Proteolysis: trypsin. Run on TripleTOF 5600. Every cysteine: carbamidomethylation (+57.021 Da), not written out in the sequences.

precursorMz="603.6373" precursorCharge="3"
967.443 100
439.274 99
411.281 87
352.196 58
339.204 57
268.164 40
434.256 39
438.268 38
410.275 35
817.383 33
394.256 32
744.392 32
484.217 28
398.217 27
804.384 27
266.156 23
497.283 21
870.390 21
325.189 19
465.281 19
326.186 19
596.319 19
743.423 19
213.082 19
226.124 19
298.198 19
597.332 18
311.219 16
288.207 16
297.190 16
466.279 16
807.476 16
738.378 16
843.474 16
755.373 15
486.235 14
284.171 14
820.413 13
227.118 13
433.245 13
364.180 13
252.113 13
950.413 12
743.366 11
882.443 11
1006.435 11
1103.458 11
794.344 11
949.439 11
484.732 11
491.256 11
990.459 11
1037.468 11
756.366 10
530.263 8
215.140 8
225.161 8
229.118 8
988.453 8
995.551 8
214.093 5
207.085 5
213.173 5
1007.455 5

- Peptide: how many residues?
  A total of 16 residues.

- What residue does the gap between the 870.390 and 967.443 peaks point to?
  gap=97.053; residue=proline (P); residue mass=97.053

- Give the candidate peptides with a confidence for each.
  - TIHLMFVPDEEVGGHK: 0.99

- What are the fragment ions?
  967.443 (y9); 352.196 (b3); 398.217 (y4); 497.283 (y5); 870.390 (y8); 465.281 (b4); 596.319 (b5); 755.373 (y7); 284.171 (y2); 950.413 (y9-NH3); 949.439 (y9-H2O); 215.140 (b2)